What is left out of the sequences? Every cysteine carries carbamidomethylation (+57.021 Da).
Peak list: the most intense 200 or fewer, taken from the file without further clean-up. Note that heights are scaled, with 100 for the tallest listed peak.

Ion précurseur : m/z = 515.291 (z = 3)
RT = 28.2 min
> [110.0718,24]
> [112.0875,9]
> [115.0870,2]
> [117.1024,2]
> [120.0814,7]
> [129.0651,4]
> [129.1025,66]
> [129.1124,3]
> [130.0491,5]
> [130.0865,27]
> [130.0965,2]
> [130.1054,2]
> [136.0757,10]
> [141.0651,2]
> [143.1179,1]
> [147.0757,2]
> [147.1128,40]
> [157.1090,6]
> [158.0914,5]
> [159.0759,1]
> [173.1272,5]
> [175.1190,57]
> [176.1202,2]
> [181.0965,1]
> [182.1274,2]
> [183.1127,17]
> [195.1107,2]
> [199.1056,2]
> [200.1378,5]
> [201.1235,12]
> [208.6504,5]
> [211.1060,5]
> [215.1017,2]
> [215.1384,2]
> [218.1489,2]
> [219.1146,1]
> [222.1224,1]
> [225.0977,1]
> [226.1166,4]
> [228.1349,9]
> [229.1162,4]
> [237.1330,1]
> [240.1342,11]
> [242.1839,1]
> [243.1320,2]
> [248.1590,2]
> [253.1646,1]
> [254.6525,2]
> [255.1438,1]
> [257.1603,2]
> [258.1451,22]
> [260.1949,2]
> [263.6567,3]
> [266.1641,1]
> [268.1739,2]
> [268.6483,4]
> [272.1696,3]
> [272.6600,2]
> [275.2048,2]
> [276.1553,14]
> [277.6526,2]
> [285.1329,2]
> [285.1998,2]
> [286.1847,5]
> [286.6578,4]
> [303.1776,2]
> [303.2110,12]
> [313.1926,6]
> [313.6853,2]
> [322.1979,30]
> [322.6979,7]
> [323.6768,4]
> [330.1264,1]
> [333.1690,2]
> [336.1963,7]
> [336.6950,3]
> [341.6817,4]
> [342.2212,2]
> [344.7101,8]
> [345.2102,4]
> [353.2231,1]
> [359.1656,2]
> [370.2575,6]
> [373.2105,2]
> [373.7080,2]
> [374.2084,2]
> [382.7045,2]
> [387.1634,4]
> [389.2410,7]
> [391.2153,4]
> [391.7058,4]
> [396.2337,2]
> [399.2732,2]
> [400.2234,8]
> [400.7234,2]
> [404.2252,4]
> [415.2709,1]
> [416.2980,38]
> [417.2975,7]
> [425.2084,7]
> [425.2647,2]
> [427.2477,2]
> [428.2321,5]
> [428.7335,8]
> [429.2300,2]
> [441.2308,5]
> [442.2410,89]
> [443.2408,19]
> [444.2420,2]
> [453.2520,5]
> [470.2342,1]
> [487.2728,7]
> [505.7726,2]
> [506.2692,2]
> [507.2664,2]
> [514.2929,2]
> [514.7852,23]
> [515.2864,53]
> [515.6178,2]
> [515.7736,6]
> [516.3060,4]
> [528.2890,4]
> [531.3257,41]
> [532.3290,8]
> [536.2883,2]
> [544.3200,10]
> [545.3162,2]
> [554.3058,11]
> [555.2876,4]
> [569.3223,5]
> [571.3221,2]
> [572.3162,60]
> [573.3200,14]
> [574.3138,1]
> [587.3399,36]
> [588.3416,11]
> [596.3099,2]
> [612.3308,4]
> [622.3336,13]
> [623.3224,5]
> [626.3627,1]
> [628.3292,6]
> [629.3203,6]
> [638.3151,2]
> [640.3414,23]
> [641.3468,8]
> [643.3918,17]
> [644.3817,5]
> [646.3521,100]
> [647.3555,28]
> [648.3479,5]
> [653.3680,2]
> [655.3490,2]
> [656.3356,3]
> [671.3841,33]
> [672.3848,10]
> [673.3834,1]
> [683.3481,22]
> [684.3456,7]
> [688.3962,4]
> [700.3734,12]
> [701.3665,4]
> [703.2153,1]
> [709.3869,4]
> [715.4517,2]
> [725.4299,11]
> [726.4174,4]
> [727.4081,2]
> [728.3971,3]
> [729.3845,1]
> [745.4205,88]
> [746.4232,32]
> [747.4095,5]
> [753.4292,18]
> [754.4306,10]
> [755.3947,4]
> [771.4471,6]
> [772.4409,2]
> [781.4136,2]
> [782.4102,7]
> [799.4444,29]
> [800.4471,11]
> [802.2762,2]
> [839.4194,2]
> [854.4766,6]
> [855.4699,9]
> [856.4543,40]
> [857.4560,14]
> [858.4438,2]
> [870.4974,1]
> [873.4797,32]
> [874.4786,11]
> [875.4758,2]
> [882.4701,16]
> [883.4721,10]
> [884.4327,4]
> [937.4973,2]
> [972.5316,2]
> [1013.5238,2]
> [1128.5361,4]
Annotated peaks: y1 +R at 175.12, y2 +K at 303.21, y3 +I at 416.30, y3²⁺ at 208.65, y4 +D at 531.33, y4²⁺ at 266.16, y5 +D at 646.35, y5²⁺ at 323.68, y6 +V at 745.42, y6²⁺ at 373.21, y7 +Q at 873.48, b2 +RK at 285.20, b3 +G at 342.22, b5 +TE at 572.32, b5²⁺ at 286.66, b6 +V at 671.38, b6²⁺ at 336.20, b7 +Q at 799.44, b7²⁺ at 400.22, b9 +VD at 1013.52, b9²⁺ at 507.27, y1-H2O at 157.11, y1-NH3 at 158.09, y2-NH3 at 286.18, y3-NH3 at 399.27, y3-NH3²⁺ at 200.14, y4-H2O²⁺ at 257.16, y5-NH3 at 629.32, y6-H2O at 727.41, y6-NH3 at 728.40, y7-H2O at 855.47, y7-NH3 at 856.45, y7-H2O²⁺ at 428.23, y7-NH3²⁺ at 428.73, b2-NH3 at 268.17, b4-H2O at 425.26, b5-H2O at 554.31, b5-NH3 at 555.29, b5-H2O²⁺ at 277.65, b6-H2O at 653.37, b7-NH3 at 782.41, b7-H2O²⁺ at 391.22, b7-NH3²⁺ at 391.71, b11-H2O²⁺ at 612.33, a1 at 129.11, a5 at 544.32, a6 at 643.39, a7 at 771.45, precursor³⁺ at 515.29, int. GT-H2O at 141.07, int. GT at 159.08, int. EV-CO at 201.12, int. EV-H2O at 211.11, int. VD at 215.10, int. VQ at 228.13, int. EV at 229.12, Imm-R-NH3 at 112.09, y1 M+1 at 176.12, b6²⁺ M+1 at 336.70, b7²⁺ M+1 at 400.72, y3 M+1 at 417.30, precursor³⁺ M+1 at 515.62, y4 M+1 at 532.33, b5 M+1 at 573.32, y5 M+1 at 647.36, b6 M+1 at 672.38, b6 M+2 at 673.38, y6 M+1 at 746.42, b7 M+1 at 800.45, y7-NH3 M+1 at 857.46, y7 M+1 at 874.48, y7 M+2 at 875.48
Candidate: RKGTEVQVDDIKR
Chance of being right: 99%
Runners-up: none found
Modifications: none; Molecular formula: C64H114N22O22; Monoisotopic mass: 1542.8478 Da; Explained intensity: 52%; Protein match: RuvB-like 2 (RUVBL2, Q9Y230); Measured neutral mass: 1542.851 Da; Residues whose order the peaks leave open: R1-K2, T4-E5

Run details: organism=Homo sapiens. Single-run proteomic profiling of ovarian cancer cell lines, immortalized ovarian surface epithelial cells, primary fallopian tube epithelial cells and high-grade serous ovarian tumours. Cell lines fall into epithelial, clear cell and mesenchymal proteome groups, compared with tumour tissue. Digestion: trypsin. Fragmentation = HCD.